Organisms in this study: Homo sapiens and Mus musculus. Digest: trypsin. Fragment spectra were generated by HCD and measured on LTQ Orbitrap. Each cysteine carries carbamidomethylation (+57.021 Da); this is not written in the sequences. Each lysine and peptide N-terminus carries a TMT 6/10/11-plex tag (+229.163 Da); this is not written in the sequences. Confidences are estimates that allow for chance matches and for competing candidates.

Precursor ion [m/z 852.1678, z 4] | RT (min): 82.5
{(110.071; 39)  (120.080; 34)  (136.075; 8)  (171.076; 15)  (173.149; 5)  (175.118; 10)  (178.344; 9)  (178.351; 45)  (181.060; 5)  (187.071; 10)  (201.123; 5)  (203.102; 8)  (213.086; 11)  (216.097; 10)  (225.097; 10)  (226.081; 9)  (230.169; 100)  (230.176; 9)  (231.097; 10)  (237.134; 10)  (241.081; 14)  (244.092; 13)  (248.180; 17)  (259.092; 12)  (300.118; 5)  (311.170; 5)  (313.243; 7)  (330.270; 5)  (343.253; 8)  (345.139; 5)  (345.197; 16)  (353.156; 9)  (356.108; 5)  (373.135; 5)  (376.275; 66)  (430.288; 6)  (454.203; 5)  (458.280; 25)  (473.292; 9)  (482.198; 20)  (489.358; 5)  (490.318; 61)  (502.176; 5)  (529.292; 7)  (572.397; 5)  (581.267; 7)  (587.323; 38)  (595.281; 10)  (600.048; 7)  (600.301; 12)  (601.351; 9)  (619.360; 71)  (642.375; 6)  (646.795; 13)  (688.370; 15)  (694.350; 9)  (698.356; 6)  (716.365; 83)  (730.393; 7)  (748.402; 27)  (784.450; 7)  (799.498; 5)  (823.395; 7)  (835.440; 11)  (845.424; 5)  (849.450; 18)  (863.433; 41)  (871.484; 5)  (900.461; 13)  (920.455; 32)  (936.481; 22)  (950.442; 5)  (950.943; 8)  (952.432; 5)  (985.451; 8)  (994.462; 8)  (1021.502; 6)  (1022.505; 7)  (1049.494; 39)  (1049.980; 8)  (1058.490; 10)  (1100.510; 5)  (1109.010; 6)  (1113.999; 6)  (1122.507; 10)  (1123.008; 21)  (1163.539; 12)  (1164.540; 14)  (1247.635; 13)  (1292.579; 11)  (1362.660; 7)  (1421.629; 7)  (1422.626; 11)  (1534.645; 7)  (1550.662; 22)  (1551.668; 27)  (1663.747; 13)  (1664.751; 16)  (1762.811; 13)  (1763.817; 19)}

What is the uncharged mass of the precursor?
In daltons, 3404.642, from (m/z − 1.00728) × 4.

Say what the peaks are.
376.275  y1
490.318  y2
619.360  y3
748.402  y4
849.450  y5
936.481  y6
345.197  b1
458.280  b2
587.323  b3
716.365  b4
863.433  b5
920.455  b6
1049.494  b7
1163.539  b8
1292.579  b9
1421.629  b10
1550.662  b11
1663.747  b12
1762.811  b13
950.442  b14^2
1122.507  b17^2
473.292  y2-17
601.351  y3-18
730.393  y4-18
698.356  b4-18
845.424  b5-18
985.451  b15-17^2
1113.999  b17-17^2
430.288  a2
688.370  a4
835.440  a5
1021.502  a7
187.071  internal GE
201.123  internal LS
203.102  internal TE-28
213.086  internal TE-18
216.097  internal SQ
225.097  internal HS
226.081  internal EN-18
231.097  internal TE
237.134  internal VH
241.081  internal EE-18
244.092  internal EN
259.092  internal EE
345.139  internal SQE
353.156  internal HSQ
373.135  internal ENE
482.198  internal HSQE
502.176  internal ENEE
110.071  immonium H
120.080  immonium F
230.169  intact tag
950.943  b14^2+i
1022.505  a7+i
1123.008  b17^2+i
1164.540  b8+i
1422.626  b10+i
1551.668  b11+i
1664.751  b12+i
1763.817  b13+i

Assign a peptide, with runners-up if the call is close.
DLEEFGENEEEIVHSQELLSTEENK (99%)

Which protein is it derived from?
SAFB-like transcription modulator (Sltm, Q8CH25, Mus musculus), residues 125 to 149.